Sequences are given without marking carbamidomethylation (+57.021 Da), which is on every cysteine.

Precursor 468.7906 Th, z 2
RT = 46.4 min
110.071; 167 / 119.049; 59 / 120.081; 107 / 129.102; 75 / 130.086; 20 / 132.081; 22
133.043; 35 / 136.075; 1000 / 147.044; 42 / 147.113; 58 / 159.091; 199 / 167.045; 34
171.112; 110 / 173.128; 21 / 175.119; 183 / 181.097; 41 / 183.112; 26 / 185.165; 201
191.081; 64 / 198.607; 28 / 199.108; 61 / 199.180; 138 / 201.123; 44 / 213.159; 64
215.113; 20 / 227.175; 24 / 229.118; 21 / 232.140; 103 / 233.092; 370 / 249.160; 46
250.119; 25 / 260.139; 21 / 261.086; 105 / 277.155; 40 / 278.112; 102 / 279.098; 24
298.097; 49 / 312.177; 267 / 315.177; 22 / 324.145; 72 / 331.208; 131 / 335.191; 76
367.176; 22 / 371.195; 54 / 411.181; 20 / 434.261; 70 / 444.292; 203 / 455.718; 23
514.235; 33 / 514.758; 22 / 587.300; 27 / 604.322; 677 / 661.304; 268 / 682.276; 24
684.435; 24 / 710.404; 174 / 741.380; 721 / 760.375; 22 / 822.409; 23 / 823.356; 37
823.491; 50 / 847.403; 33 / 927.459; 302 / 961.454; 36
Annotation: y1 +K 147.113; y3 +TS 335.191; y4 +V 434.261; y6 +YI 710.404; y7 +L 823.491; b2 +LL 227.175; y1-H2O 129.102; y1-NH3 130.086; a2 199.180; imm. Y 136.075
Match: LLYIVTSK
Probability correct: 0.99
Modifications: none | Formula: C45H77N9O12 | Cleavages seen: 5 of 7 | Observed mass: 935.567 Da | Order not fixed by the main ion series: Y3-I4, T6-S7
Likely also present: IVLDNSVFSDHR, charge 3, m/z 467.91; its peaks: y1 175.119; b2 213.159; y2 312.177; y4 514.235; y5 661.304; y6 760.375; y7 847.403; y8 961.454

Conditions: Species of origin: Schistosoma mansoni. Sample details: material: esophageal fragment of adult worm; time: adult, 45 days after mouse infection. The peptides result from digestion with trypsin. Mass spectrometer used: Q Exactive HF.